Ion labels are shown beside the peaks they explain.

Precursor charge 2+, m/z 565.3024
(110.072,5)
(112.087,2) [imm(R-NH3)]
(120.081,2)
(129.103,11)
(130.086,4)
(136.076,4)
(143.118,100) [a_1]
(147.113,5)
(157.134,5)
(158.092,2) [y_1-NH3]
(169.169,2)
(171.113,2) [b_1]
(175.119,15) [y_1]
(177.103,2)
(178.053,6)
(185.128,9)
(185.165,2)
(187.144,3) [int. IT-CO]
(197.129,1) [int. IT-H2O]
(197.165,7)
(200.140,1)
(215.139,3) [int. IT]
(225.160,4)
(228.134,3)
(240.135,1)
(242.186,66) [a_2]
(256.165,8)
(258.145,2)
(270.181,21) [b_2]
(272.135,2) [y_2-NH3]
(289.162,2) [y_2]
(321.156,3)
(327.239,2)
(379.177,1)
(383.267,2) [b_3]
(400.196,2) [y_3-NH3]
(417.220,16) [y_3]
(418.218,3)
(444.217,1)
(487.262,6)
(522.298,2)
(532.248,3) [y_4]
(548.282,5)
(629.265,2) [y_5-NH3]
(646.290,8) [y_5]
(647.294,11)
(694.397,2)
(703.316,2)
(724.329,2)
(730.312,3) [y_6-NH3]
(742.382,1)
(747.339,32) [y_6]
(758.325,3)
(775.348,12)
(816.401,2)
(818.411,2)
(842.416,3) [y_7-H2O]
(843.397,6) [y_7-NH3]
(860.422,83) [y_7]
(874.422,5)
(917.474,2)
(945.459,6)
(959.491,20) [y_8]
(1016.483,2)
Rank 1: [Carbamidomethyl]-IVITNDQNR 85%
Formula: C46H80N16O17; Error: +1.3 ppm; Matched intensity: 72%; Cleavages seen: 8 of 8; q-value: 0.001; Source protein: Heat shock protein 70 (GEV33_013191, A0A8J6H8C6); Residues: 262-270; Measured neutral mass: 1128.590 Da; Order not fixed by the main ion series: none

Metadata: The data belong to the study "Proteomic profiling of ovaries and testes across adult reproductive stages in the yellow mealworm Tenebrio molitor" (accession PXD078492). Derived from Tenebrio molitor. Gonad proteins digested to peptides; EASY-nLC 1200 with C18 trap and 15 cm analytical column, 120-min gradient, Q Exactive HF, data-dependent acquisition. The protein sample was treated with trypsin for digestion. Spectra were acquired by HCD fragmentation; the instrument was Q Exactive HF.